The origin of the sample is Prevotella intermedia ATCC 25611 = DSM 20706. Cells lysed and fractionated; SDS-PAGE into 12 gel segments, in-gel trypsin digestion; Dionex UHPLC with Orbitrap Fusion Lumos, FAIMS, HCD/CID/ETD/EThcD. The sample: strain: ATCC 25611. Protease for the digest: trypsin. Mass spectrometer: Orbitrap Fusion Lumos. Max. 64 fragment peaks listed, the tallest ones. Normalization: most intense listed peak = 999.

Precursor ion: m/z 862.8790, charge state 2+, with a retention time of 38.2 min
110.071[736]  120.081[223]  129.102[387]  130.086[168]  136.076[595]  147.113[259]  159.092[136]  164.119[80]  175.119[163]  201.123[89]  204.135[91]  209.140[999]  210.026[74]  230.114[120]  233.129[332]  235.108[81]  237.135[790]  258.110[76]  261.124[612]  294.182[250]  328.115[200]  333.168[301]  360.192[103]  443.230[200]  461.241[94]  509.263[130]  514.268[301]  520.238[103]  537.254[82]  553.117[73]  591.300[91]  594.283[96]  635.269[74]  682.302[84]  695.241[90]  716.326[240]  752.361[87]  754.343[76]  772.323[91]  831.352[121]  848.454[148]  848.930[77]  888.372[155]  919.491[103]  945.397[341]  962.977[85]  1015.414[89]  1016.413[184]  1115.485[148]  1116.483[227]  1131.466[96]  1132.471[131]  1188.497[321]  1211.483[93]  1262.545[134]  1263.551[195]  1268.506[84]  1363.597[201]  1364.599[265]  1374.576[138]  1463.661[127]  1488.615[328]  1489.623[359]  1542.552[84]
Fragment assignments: 147.113 y1 | 294.182 y2 | 514.268 y4 | 716.326 y6 | 831.352 y7 | 888.372 y8 | 945.397 y9 | 1131.466 y10 | 1188.497 y11 | 1374.576 y12 | 1488.615 y13 | 237.135 b2 | 537.254 b4 | 594.283 b5 | 1211.483 b11 | 1268.506 b12 | 129.102 y1-H2O | 130.086 y1-NH3 | 333.168 b3-H2O | 209.140 a2 | 509.263 a4 | 110.071 immonium H | 120.081 immonium F | 136.076 immonium Y | 159.092 immonium W | 1132.471 y10+i | 1489.623 y13+i
Rank 1: HVNWGWGGDSDGYFK
Est. probability: 99%
Mods: none
Error: +3.2 ppm
Matched intensity: 60%
Residues whose order the peaks leave open: H1-V2, S10-D11